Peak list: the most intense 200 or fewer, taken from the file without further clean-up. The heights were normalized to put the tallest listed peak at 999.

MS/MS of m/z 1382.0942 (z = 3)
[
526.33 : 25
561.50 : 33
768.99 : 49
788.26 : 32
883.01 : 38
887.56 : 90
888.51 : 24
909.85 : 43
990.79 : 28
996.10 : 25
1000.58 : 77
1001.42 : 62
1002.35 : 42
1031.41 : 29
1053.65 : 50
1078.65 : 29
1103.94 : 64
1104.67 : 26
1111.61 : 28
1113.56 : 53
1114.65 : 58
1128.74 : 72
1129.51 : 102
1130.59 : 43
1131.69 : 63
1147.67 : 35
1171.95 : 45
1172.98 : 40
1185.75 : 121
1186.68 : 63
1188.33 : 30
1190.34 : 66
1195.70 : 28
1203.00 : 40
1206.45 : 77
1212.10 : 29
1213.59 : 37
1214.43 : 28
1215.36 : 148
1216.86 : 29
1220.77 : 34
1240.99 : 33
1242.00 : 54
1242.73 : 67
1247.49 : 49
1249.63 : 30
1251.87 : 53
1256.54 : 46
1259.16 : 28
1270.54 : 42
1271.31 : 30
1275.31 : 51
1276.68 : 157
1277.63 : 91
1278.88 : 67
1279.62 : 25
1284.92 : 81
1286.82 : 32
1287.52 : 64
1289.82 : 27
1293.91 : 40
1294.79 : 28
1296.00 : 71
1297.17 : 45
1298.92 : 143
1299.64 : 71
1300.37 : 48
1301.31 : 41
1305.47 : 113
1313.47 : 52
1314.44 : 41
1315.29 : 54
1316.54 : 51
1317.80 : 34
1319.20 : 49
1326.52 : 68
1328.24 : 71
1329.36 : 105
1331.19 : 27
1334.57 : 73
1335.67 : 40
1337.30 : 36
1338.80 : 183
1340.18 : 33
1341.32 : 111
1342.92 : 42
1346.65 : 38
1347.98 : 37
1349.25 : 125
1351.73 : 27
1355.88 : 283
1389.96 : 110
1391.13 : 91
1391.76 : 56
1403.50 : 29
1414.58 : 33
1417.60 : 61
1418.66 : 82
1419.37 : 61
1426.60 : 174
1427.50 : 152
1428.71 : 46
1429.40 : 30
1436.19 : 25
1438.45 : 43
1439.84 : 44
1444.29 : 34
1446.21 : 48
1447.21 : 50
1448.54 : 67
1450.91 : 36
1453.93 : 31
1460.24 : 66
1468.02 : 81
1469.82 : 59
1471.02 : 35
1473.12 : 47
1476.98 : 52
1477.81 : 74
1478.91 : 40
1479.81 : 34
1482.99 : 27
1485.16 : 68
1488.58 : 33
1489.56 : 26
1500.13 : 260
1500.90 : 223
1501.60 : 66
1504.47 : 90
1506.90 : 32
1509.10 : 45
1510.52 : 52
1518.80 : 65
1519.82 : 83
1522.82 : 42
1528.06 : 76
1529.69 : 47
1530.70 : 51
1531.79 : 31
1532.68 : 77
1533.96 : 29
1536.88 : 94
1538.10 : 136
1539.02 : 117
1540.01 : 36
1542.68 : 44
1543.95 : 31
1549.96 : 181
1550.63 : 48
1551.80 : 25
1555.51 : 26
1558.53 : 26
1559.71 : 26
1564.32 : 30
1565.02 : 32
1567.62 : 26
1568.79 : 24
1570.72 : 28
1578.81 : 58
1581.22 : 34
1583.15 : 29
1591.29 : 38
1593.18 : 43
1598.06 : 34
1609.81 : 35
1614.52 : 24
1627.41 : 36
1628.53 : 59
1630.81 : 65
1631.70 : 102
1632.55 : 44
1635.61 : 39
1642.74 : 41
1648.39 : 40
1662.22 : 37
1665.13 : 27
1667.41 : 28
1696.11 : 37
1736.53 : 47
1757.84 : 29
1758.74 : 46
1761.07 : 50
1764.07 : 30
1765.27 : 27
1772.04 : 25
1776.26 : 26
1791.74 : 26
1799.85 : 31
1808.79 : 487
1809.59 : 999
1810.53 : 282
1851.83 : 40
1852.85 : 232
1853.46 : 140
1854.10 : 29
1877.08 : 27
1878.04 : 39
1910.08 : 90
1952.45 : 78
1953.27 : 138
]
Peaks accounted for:
887.56  y8
1276.68  y11 +YIL
1389.96  y12 +L
1536.88  y13 +F
1764.07  y15 +NI
1877.08  y16 +I
1298.92  y22++
1426.60  y25++ +AAL
1500.13  y26++ +F
1808.79  y31++
1519.82  y13-NH3
1129.51  b10-NH3
1418.66  b13-NH3
888.51  y8 isotope
1130.59  b10-NH3 isotope
1277.63  y11 isotope
1765.27  y15 isotope
1878.04  y16 isotope
Candidate: QLSLSPEEYVFAALNLYTDIINIFLYILTIIGRAKE [0.90]
Chemical formula: C196H307N43O55
Monoisotopic mass: 4143.2548 Da
Precursor mass error: +1.4 ppm
Explained intensity: 16%
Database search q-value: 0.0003
Protein match: Protein lifeguard 1 (Grina, Q9ESF4)
Measured neutral mass: 4143.261 Da
Stretches of unproven order: Q1-S5, P6-V10, A12-L14, N15-I20, N22-I23, Y26-L28, T29-E36

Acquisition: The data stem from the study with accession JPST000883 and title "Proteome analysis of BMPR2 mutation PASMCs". The biological source of the sample is Mus musculus. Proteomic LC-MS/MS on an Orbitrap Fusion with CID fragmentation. The sample: material: pulmonary artery smooth muscle cells; treatment: hypoxia. Proteins were subjected to digestion with trypsin. Acquired on Orbitrap Fusion ETD. Fragment m/z values are accurate only to about 0.5.